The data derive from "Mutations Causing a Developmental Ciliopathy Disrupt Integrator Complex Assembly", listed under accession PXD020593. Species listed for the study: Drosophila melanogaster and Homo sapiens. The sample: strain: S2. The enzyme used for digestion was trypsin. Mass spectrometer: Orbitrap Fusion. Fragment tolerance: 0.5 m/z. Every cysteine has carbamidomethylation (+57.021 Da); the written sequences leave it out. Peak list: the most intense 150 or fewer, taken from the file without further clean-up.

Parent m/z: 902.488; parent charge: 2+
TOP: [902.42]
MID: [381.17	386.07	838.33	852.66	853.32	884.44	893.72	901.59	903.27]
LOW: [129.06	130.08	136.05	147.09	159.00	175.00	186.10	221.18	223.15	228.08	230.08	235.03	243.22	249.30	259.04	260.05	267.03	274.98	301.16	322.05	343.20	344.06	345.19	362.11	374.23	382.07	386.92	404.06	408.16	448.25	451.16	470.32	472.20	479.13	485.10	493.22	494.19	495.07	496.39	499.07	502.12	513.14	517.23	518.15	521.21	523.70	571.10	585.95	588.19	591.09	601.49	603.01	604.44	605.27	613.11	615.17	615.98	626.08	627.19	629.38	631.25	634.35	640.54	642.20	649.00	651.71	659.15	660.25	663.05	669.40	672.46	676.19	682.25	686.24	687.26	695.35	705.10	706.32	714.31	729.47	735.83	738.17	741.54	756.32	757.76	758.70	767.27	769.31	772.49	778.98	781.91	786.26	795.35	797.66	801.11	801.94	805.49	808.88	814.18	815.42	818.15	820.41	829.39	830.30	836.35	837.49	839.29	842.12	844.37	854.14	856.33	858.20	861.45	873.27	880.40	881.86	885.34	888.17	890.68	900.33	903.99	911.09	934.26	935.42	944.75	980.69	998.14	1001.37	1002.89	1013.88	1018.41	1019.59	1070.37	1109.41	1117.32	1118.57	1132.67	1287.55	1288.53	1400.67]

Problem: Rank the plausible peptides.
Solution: HEHIAVVSTQVTQNLK
Assignment confidence: very strong, 99%

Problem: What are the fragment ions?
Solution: y1-H2O+ 129.06, y1+ 147.09, y2+ 260.05, b2+ 267.03, y3+ 374.23, b3-H2O+ 386.07, b3-H2O+ isotope 386.92, b3+ 404.06, b4-H2O+ 499.07, y4+ 502.12, b4+ 517.23, b4+ isotope 518.15, b5+ 588.19, b12++ 651.71, b6+ 687.26, b7+ 786.26, b15++ 829.39, b8+ 873.27, prec-H2O++ 893.72, y9+ 1018.41, y12+ 1287.55, y12+ isotope 1288.53, y13+ 1400.67

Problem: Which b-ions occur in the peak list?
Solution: b2, b3, b4, b5, b6, b7, b8, b12 and b15.

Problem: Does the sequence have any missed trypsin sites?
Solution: The peptide contains none.

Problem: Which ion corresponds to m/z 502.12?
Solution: The ion observed at m/z 502.12 is y4+. It represents the last 4 residues (QNLK), charge 1+.

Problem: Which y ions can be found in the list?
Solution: y1, y2, y3, y4, y9, y12 and y13.